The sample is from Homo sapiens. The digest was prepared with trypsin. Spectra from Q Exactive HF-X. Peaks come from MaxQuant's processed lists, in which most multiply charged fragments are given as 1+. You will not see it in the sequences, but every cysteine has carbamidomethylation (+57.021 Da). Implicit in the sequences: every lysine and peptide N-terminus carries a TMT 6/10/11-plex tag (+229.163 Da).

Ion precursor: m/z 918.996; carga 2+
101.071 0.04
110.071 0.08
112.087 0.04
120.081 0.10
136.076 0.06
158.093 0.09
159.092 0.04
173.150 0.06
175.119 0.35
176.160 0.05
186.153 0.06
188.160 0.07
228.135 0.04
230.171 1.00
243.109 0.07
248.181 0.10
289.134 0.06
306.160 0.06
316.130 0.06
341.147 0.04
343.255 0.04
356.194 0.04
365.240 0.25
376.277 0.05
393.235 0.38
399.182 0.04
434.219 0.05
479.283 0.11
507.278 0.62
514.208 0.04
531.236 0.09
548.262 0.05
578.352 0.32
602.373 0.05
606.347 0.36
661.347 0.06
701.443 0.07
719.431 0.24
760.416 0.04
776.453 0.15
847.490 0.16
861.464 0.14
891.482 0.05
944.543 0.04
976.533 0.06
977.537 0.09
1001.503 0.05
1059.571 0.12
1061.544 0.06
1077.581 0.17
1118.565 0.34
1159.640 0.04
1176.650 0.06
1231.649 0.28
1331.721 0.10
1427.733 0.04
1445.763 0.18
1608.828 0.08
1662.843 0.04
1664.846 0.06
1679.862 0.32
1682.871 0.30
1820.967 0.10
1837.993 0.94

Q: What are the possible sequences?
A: YNVLGAETVLNQMR
Confidence: confident, 99%
Runners-up: n/a

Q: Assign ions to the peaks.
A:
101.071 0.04 Q immonium
110.071 0.08 ?
112.087 0.04 R-17 immonium
120.081 0.10 ?
136.076 0.06 Y immonium
158.093 0.09 y1-17
159.092 0.04 ?
173.150 0.06 ?
175.119 0.35 y1
176.160 0.05 ?
186.153 0.06 ?
188.160 0.07 ?
228.135 0.04 internal LN
230.171 1.00 cleaved tag
243.109 0.07 internal NQ
248.181 0.10 ?
289.134 0.06 y2-17
306.160 0.06 y2
316.130 0.06 ?
341.147 0.04 ?
343.255 0.04 ?
356.194 0.04 internal LNQ
365.240 0.25 a1
376.277 0.05 ?
393.235 0.38 b1
399.182 0.04 ?
434.219 0.05 y3
479.283 0.11 a2
507.278 0.62 b2
514.208 0.04 ?
531.236 0.09 y4-17
548.262 0.05 y4
578.352 0.32 a3
602.373 0.05 ?
606.347 0.36 b3
661.347 0.06 y5
701.443 0.07 ?
719.431 0.24 b4
760.416 0.04 y6
776.453 0.15 b5
847.490 0.16 b6
861.464 0.14 y7
891.482 0.05 ?
944.543 0.04 ?
976.533 0.06 b7
977.537 0.09 ?
1001.503 0.05 ?
1059.571 0.12 b8-18
1061.544 0.06 y9
1077.581 0.17 b8
1118.565 0.34 y10
1159.640 0.04 ?
1176.650 0.06 b9
1231.649 0.28 y11
1331.721 0.10 ?
1427.733 0.04 y13-17
1445.763 0.18 ?
1608.828 0.08 ?
1662.843 0.04 ?
1664.846 0.06 ?
1679.862 0.32 ?
1682.871 0.30 ?
1820.967 0.10 ?
1837.993 0.94 ?

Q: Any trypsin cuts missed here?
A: It has none.

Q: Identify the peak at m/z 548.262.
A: mz=548.262; ion=y4; description=the last 4 residues (NQMR), charge 1+